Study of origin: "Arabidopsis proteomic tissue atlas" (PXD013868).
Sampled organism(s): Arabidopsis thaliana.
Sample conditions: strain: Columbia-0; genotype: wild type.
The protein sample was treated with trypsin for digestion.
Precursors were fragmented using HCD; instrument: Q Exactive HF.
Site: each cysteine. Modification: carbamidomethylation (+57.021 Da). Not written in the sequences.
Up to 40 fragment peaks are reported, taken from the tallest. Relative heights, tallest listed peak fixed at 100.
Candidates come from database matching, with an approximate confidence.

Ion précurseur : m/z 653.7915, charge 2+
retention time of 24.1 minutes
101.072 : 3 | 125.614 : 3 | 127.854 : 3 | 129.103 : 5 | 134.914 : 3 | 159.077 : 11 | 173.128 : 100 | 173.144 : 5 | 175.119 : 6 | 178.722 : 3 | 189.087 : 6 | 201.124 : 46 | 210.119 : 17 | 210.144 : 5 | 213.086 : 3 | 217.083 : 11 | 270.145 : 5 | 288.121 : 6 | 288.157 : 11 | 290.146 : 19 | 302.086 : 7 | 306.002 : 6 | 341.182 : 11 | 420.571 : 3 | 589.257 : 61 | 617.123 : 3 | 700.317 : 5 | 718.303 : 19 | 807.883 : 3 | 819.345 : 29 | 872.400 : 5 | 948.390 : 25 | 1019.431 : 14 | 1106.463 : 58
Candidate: TVSAETEPSDDR
Confidence: near certain, 99%
Elemental formula: C51H83N15O25; Monoisotopic mass: 1305.5685 Da; Matched intensity: 82%; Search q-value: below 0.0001; Observed mass: 1305.568 Da; Order not fixed by the main ion series: T1-V2, P8-D10
Peaks accounted for: 159.08: internal-SA, 173.13: a2, 175.12: y1, 201.12: b2, 270.15: b3-H2O, 288.12: internal-SAE, 288.16: b3, 290.15: y2, 341.18: b4-H2O, 589.26: y5, 700.32: b7-H2O, 718.30: y6, 819.35: y7, 948.39: y8, 1019.43: y9, 1106.46: y10